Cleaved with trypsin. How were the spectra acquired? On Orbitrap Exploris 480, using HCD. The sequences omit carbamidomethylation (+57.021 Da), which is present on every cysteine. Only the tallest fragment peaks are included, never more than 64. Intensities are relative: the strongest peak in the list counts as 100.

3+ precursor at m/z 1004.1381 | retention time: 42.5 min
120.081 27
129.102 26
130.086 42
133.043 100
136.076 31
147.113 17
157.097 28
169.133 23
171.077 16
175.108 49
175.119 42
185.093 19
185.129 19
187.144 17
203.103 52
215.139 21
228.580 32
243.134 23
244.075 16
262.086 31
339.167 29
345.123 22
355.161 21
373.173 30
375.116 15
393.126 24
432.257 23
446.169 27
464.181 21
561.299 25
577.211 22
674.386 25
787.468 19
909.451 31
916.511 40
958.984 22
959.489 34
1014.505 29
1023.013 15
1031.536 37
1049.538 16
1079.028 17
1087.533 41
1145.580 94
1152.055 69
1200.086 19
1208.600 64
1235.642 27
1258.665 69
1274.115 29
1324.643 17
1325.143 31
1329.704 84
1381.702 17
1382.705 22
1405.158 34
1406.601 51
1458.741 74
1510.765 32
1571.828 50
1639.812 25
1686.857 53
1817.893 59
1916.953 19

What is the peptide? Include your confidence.
TTCTMLEEQVMDLEALNDELLEKER
ID confidence: 0.99

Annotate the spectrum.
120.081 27 none
129.102 26 none
130.086 42 none
133.043 100 immonium C(cam)
136.076 31 none
147.113 17 none
157.097 28 none
169.133 23 none
171.077 16 none
175.108 49 a2
175.119 42 y1
185.093 19 b2-H2O
185.129 19 int(AL)
187.144 17 none
203.103 52 b2
215.139 21 int(LE-CO)
228.580 32 none
243.134 23 int(LE)
244.075 16 int(TC-H2O)
262.086 31 int(TC)
339.167 29 none
345.123 22 b3-H2O
355.161 21 none
373.173 30 none
375.116 15 int(CTM-H2O)
393.126 24 int(CTM)
432.257 23 y3
446.169 27 b4-H2O
464.181 21 b4
561.299 25 y4
577.211 22 b5-H2O
674.386 25 y5
787.468 19 y6
909.451 31 y15++
916.511 40 y7
958.984 22 y16++
959.489 34 y16++ isotope
1014.505 29 y8-NH3
1023.013 15 y17++
1031.536 37 y8
1049.538 16 none
1079.028 17 y18-NH3++
1087.533 41 y18++
1145.580 94 y9
1152.055 69 y19++
1200.086 19 y20-NH3++
1208.600 64 y20++
1235.642 27 none
1258.665 69 y10
1274.115 29 y21++
1324.643 17 y22++
1325.143 31 y22++ isotope
1329.704 84 y11
1381.702 17 none
1382.705 22 none
1405.158 34 none
1406.601 51 none
1458.741 74 y12
1510.765 32 none
1571.828 50 y13
1639.812 25 none
1686.857 53 y14
1817.893 59 y15
1916.953 19 y16

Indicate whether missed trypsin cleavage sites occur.
After K23; 1 in total.

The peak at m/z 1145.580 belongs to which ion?
m/z 1145.580 is identified as y9, representing the last 9 residues (NDELLEKER), charge 1+.